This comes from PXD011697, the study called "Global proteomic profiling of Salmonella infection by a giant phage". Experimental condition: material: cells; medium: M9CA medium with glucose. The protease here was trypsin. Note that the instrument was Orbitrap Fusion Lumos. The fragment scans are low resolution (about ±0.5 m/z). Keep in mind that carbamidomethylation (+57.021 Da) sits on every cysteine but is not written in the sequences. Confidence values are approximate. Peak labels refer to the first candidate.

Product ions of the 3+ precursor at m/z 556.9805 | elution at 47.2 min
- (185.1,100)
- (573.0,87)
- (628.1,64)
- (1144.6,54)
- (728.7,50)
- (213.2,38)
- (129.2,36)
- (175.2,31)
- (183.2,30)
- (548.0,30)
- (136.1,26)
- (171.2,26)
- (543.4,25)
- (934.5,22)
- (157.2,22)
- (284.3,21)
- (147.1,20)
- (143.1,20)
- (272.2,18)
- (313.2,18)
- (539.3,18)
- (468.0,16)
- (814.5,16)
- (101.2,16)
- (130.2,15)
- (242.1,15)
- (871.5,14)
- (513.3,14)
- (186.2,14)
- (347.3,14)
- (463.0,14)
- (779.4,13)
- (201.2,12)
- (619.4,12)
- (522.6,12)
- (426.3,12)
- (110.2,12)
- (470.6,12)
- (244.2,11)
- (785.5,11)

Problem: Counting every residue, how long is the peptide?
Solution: Number of residues: 15.

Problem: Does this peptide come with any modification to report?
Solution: No modification to report.

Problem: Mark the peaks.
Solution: 175.2 (y1), 347.3 (y3), 934.5 (y8), 468.0 (y8++), 1144.6 (y10), 573.0 (y10++), 463.0 (y12+++), 728.7 (y13++), 785.5 (y14++), 213.2 (b2), 284.3 (b3), 157.2 (y1-H2O), 628.1 (y11-H2O++), 185.1 (a2)

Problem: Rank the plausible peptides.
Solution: VIALQPISQKEDATR, 99%

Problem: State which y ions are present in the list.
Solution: y1, y3, y8, y10, y12, y13 and y14.